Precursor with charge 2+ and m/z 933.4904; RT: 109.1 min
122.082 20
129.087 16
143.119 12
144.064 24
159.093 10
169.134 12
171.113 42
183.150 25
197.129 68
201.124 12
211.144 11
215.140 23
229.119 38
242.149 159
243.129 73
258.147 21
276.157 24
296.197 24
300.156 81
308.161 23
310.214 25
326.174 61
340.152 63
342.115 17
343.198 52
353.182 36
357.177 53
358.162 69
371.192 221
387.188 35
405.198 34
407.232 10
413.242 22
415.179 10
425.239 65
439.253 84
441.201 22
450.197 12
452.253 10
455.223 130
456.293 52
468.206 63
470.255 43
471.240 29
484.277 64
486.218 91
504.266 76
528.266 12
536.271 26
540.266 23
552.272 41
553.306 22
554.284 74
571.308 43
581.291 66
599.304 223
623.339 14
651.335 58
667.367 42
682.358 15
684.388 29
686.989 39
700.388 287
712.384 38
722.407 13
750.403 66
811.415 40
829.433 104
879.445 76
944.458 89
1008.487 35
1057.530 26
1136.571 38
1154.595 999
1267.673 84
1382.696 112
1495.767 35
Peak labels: 276.157 is y2 +EK | 405.198 is y3 +E | 504.266 is y4 +V | 700.388 is y6 +PV | 829.433 is y7 +E | 944.458 is y8 +D | 1057.530 is y9 +I | 1154.595 is y10 +P | 1267.673 is y11 +I | 1382.696 is y12 +D | 1495.767 is y13 +I | 242.149 is b3 +AGL | 371.192 is b4 +E | 484.277 is b5 +I | 599.304 is b6 +D | 712.384 is b7 +I | 258.147 is y2-H2O | 387.188 is y3-H2O | 811.415 is y7-H2O | 1136.571 is y10-H2O | 353.182 is b4-H2O | 581.291 is b6-H2O | 343.198 is a4 | 571.308 is a6 | 684.388 is a7 | 143.119 is internal-GL-CO | 169.134 is internal-PV-CO | 171.113 is internal-GL | 183.150 is internal-IP-CO | 197.129 is internal-PV | 201.124 is internal-ID-CO | 211.144 is internal-IP | 229.119 is internal-ID | 296.197 is internal-PVV | 300.156 is internal-GLE | 326.174 is internal-DIP | 340.152 is internal-EID-H2O | 358.162 is internal-EID | 413.242 is internal-GLEI | 425.239 is internal-EPVV | 439.253 is internal-IDIP | 441.201 is internal-DEPV | 554.284 is internal-PVVEE | 651.335 is internal-PIDEPV
Top candidate: AGLEIDIPIDEPVVEEK
Est. probability: 0.99
Chemical formula: C83H136N18O30 | Theoretical neutral mass: 1864.9670 Da | Bond coverage: 12 of 16 | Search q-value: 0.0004 | Order taken from the database: A1-L3, P12-V13, E16-K17

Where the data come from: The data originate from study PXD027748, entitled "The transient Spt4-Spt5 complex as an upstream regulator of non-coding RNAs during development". Origin (species): Paramecium tetraurelia. Sample details: material: whole-cell extract; time: beginning of sexual cycle (meiosis); medium: WGP medium, then starved; extract: anti-FLAG immunoprecipitate. Protein digestion was performed with trypsin. Analysis was carried out on Q Exactive.